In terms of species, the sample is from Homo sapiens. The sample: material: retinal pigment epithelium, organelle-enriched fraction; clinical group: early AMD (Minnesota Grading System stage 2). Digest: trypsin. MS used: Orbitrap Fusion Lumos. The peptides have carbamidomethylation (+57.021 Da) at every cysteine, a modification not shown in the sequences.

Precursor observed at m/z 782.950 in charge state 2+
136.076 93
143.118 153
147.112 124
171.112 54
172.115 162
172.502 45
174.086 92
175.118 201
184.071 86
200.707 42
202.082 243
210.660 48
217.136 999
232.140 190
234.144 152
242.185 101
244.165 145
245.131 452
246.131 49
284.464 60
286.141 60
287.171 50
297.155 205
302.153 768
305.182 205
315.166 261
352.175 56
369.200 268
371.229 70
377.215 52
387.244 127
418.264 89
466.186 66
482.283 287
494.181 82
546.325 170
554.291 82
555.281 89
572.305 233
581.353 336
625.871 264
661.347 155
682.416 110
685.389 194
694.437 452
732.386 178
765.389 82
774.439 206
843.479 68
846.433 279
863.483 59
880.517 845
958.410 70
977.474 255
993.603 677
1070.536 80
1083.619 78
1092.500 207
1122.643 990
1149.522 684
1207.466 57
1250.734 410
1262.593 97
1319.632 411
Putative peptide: NSLKELWLVIHGR, 0.99
Formula: C72H117N21O18 | Monoisotopic mass: 1563.8885 Da | Explained intensity: 51% | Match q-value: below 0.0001 | From protein: Cytochrome b5 type B (CYB5B, O43169) | Position in protein: 36-48 | Taxon: Homo sapiens | Measured neutral mass: 1563.885 Da | Order not fixed by the main ion series: N1-S2
Fragment assignments: {"y1": 175.118, "y2": 232.140, "y3": 369.200, "y4": 482.283, "y5": 581.353, "y6": 694.437, "y7": 880.517, "y8": 993.603, "y9": 1122.643, "y10": 1250.734, "y10++": 625.871, "y11++": 682.416, "b2": 202.082, "b3": 315.166, "b5": 572.305, "b6": 685.389, "b9": 1083.619, "y3-NH3": 352.175, "y7-NH3": 863.483, "b2-H2O": 184.071, "b3-H2O": 297.155, "b5-H2O": 554.291, "b5-NH3": 555.281, "a2": 174.086, "a3": 287.171, "parent-NH3++": 774.439, "LK internal": 242.185, "LKE internal": 371.229}